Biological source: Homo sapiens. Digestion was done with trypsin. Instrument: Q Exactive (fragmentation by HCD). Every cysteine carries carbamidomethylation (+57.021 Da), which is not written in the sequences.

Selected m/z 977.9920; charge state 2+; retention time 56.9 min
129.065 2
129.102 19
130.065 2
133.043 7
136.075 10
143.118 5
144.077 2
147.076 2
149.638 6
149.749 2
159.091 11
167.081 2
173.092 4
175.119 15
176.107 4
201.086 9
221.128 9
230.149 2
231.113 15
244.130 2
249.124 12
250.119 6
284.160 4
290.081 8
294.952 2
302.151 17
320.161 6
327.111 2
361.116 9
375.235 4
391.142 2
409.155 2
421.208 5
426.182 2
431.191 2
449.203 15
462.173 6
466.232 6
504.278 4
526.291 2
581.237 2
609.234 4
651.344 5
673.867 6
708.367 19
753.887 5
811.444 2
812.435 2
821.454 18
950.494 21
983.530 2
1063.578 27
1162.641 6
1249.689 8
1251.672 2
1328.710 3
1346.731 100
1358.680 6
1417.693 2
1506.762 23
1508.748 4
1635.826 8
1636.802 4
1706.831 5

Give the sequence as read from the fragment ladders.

The precursor appears at m/z 977.9920 with charge 2+; its neutral mass is 1953.969 Da.

y series, read from the C-terminus, beginning at water plus a proton (19.018):
y1 175.119: +156.101 = R
y3 375.235: +200.116 = a gap that may be L/I + S, or T + V (this step gives no order)
y4 504.278: +129.043 = E
y5 651.344: +147.066 = F
y6 708.367: +57.023 = G
y7 821.454: +113.087 = L/I
y8 950.494: +129.040 = E
y9 1063.578: +113.084 = L/I
y10 1162.641: +99.063 = V
y11 1249.689: +87.048 = S
y12 1346.731: +97.042 = P
y13 1506.762: +160.031 = C(+57.02)
y15 1706.831: +200.069 = a gap that may be A + E (this step gives no order)
End of the y ladder to MH+: 248.15 = an unassigned stretch

b ladder, read from the N-terminal end, beginning with a proton (1.007):
b2 249.124: +248.117 = a gap that may be F + T (this step gives no order)
b3 320.161: +71.037 = A
b4 449.203: +129.042 = E
b5 609.234: +160.031 = C(+57.02)

That gives [248.117]AECPSVLELGFE[200.116]R; these steps do not settle the rest. Read L as L or I.

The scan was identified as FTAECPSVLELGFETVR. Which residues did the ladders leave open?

248.117 Da is FT, whose residues add up to 248.116.
200.116 Da is TV, whose residues add up to 200.116.
Whole peptide: calculated 1953.951 Da, measured 1953.969.

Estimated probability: 0.99
Annotated peaks: [(133.04, "C(cam) immonium"), (173.09, "TA internal"), (175.12, "y(1)"), (201.09, "AE internal"), (221.13, "a(2)"), (231.11, "b(2)-H2O"), (249.12, "b(2)"), (284.16, "PSV internal"), (290.08, "EC internal"), (302.15, "b(3)-H2O"), (320.16, "b(3)"), (361.12, "AEC internal"), (375.24, "y(3)"), (421.21, "a(4)"), (431.19, "b(4)-H2O"), (449.20, "b(4)"), (504.28, "y(4)"), (526.29, "PSVLE internal"), (581.24, "a(5)"), (609.23, "b(5)"), (651.34, "y(5)"), (673.87, "y(12)^2+"), (708.37, "y(6)"), (753.89, "y(13)^2+"), (821.45, "y(7)"), (950.49, "y(8)"), (1063.58, "y(9)"), (1162.64, "y(10)"), (1249.69, "y(11)"), (1328.71, "y(12)-H2O"), (1346.73, "y(12)"), (1506.76, "y(13)"), (1706.83, "y(15)")]